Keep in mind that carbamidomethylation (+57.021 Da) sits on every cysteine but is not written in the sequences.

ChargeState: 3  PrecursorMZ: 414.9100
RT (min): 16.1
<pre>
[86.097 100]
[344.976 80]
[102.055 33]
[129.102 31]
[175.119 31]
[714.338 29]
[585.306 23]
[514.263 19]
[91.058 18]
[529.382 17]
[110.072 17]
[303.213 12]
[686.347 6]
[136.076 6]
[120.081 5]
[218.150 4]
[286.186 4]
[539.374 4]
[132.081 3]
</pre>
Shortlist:
#1 IRDEAEILKR: almost certain
Intensity explained: 62%
Bond coverage: 5 of 9
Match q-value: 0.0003
Observed mass: 1241.708 Da
Order not shown by the fragments: I1-E4
Labelled peaks:
<pre>
[86.097 100] <imm(L/I)>
[344.976 80] <none>
[102.055 33] <imm(E)>
[129.102 31] <none>
[175.119 31] <y1>
[714.338 29] <b6>
[585.306 23] <b5>
[514.263 19] <b4>
[91.058 18] <none>
[529.382 17] <y4>
[110.072 17] <none>
[303.213 12] <y2>
[686.347 6] <a6>
[136.076 6] <none>
[120.081 5] <none>
[218.150 4] <none>
[286.186 4] <y2-NH3>
[539.374 4] <none>
[132.081 3] <none>
</pre>

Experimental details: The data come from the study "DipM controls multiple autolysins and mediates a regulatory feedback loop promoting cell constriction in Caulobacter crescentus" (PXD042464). Sample from Caulobacter vibrioides. The sample: strain: NA1000 derivative; material: cells; extract: anti-FLAG co-immunoprecipitation after formaldehyde crosslinking. The digestion used trypsin. Spectra were acquired by HCD fragmentation; the instrument was Q Exactive Plus.